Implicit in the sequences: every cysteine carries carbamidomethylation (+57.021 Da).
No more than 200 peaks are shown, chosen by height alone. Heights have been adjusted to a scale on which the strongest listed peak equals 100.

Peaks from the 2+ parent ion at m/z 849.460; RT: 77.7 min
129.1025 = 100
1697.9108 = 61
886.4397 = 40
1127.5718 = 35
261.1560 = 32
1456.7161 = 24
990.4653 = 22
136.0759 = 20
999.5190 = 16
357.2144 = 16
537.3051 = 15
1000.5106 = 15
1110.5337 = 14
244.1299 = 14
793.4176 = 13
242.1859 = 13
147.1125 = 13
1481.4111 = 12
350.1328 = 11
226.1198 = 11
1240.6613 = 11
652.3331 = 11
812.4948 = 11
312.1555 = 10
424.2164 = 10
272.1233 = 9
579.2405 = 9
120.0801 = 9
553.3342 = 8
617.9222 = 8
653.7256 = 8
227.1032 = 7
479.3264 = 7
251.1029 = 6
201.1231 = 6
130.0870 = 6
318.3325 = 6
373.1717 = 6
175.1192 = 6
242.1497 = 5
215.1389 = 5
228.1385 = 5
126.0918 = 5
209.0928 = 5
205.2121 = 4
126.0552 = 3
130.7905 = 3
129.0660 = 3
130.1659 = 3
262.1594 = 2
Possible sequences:
1) LKDTLQLSFDLYNK, probability 0.99
Modifications: none
Theoretical neutral mass: 1696.9036 Da
Intensity explained: 73%
Cleavages seen: 11 of 13
Protein: Merozoite surface protein 1 (MSP1, Q8I0U8)
Taxon: Plasmodium falciparum
Precursor neutral mass: 1696.905 Da
Residues whose order the peaks leave open: L1-K2, S8-F9
Interpreted peaks: 129.1025 y1-H2O+, 1697.9108 p+, 886.4397 y7+, 1127.5718 y9+, 261.1560 y2+, 1456.7161 y12+, 136.0759 imm. Y, 999.5190 y8+, 357.2144 b3+, 537.3051 y4+, 1110.5337 y9-NH3+, 244.1299 y2-NH3+, 242.1859 b2+, 147.1125 y1+, 350.1328 internal SFD, 1240.6613 y10+, 652.3331 y5+, 812.4948 b7+, 424.2164 y3+, 120.0801 imm. F, 553.3342 b5-H2O+, 201.1231 internal LS, 130.0870 y1-NH3+, 242.1497 internal LQ, 215.1389 internal TL, 262.1594 y2+ iso1

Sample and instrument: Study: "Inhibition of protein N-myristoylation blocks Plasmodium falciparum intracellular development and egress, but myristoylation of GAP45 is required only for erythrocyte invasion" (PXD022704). This sample is of Plasmodium falciparum 3D7 origin. The study tests how inhibiting N-myristoyltransferase with IMP-1002 during schizogony affects protein myristoylation in synchronized blood-stage Plasmodium falciparum. Parasites were metabolically labelled with the myristic acid analogue YnMyr for 11 hours (34 to 45 hours post-invasion) in the presence of IMP-1002 or DMSO. Labelled proteins were click-tagged, enriched on neutravidin and quantified label-free, with 3 biological replicates each injected 3 times. Experimental condition: strain: 3D7; material: schizont-stage parasites (saponin-lysed infected erythrocytes); treatment: vehicle (DMSO); time: 11 hours labelling, 34 to 45 hours post-invasion; medium: RPMI 1640 with Albumax II; extract: YnMyr-labelled proteins, neutravidin enriched. For digestion, trypsin was used. Note that the instrument was Q Exactive.